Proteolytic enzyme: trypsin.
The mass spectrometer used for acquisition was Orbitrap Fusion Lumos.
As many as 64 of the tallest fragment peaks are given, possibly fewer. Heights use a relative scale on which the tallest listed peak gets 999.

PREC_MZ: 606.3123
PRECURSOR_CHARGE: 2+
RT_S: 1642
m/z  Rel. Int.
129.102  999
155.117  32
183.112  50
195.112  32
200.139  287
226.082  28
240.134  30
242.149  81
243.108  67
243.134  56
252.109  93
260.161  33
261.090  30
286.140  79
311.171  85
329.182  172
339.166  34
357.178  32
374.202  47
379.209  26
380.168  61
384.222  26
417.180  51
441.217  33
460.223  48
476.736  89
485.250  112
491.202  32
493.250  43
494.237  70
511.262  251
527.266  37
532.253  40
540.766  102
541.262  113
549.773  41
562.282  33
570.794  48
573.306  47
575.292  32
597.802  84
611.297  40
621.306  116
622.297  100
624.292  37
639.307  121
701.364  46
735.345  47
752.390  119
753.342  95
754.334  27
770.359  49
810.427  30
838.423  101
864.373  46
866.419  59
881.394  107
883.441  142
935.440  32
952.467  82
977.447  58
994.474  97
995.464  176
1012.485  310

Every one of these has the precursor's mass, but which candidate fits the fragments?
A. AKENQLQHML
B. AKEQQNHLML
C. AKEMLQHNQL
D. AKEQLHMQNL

Answer: C

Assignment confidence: near certain
Peaks accounted for:
  183.112 b2-NH3
  200.139 b2
  242.149 y2-H2O
  243.108 internal NQ
  243.134 y2-NH3
  252.109 internal HN
  260.161 y2
  261.090 internal EM
  311.171 b3-H2O
  329.182 b3
  357.178 y3-NH3
  374.202 y3
  379.209 internal LQH
  380.168 internal QHN
  460.223 b4
  476.736 b8(2+)
  493.250 y4-H2O
  494.237 y4-NH3
  511.262 y4
  532.253 b9-NH3(2+)
  540.766 b9(2+)
  562.282 y9-NH3(2+)
  570.794 y9(2+)
  573.306 b5
  597.802 precursor-NH3(2+)
  622.297 y5-NH3
  701.364 b6
  810.427 a7
  838.423 b7
  866.419 y7-NH3
  883.441 y7
  935.440 b8-NH3
  952.467 b8
  994.474 y8-H2O
  995.464 y8-NH3
  1012.485 y8